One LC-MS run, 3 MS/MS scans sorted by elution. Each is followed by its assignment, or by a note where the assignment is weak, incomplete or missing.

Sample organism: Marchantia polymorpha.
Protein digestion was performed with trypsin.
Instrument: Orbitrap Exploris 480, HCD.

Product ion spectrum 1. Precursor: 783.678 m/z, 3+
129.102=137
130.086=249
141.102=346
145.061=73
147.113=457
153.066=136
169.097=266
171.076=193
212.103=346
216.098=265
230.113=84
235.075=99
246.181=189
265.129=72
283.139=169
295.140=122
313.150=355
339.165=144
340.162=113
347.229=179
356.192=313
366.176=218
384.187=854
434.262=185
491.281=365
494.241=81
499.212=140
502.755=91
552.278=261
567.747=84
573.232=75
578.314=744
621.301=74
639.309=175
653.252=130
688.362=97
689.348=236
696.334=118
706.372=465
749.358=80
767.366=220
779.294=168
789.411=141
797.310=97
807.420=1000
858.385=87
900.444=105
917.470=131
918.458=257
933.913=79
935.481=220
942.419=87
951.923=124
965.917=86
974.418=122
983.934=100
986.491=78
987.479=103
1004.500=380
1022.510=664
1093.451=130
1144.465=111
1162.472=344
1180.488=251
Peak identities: -
Putative IDs: no reliable match
Observed mass: 2348.012 Da

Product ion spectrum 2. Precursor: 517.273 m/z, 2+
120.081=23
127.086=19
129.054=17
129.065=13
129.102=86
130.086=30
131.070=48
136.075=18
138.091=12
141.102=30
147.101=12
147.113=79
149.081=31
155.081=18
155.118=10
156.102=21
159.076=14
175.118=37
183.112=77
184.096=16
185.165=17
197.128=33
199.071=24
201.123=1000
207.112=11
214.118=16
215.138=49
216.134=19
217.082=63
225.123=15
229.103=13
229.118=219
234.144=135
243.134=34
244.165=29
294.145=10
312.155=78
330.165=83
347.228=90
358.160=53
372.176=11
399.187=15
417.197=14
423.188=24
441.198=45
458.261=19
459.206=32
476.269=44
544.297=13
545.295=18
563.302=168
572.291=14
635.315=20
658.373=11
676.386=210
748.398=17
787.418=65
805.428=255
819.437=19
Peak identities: 147.113 is y1 | 234.144 is y2 | 347.228 is y3 | 476.269 is y4 | 563.302 is y5 | 676.386 is y6 | 805.428 is y7 | 229.118 is b2 | 358.160 is b3 | 129.102 is y1-H2O | 130.086 is y1-NH3 | 216.134 is y2-H2O | 458.261 is y4-H2O | 545.295 is y5-H2O | 658.373 is y6-H2O | 787.418 is y7-H2O | 201.123 is a2 | 330.165 is a3 | 199.071 is SE-H2O internal | 215.138 is LE-CO internal | 217.082 is SE internal | 225.123 is LE-H2O internal | 243.134 is LE internal | 417.197 is SELS internal | 459.206 is ELSE internal
Putative IDs:
  DLELSELSK (99%)
Molecular formula: C44H76N10O18
Observed mass: 1032.531 Da

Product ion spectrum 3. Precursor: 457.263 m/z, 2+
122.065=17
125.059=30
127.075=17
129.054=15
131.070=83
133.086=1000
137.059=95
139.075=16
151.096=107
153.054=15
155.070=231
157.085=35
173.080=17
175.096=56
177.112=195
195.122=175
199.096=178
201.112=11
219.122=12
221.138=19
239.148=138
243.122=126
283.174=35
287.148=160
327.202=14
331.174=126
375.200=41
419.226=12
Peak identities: -
Putative IDs: no confident match
Observed mass: 912.511 Da